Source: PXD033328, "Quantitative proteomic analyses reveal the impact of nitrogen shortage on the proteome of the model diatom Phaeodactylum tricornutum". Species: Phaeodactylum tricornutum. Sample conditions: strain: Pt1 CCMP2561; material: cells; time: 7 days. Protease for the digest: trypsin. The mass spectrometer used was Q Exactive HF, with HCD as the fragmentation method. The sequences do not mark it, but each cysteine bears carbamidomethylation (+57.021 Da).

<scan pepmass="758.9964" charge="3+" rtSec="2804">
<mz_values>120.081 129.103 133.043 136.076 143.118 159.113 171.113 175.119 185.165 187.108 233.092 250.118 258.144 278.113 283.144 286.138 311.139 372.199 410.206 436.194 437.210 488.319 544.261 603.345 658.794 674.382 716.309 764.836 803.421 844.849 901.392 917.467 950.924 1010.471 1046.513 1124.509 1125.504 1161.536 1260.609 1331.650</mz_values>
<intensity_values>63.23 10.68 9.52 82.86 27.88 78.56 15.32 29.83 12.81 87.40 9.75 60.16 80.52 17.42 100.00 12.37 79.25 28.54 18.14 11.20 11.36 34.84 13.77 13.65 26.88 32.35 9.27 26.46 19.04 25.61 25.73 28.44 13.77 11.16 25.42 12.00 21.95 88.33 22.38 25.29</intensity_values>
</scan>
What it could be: {"FYVICPDNDVDRETDNM(+15.99)R": "60%"}
Matched peaks:
ion	m/z
a2	283.144
Imm-Y	136.076
b2	311.139
Imm-F	120.081
y1	175.119
y3-CH4SO	372.199
b3	410.206
y3	436.194
Imm-C(cam)	133.043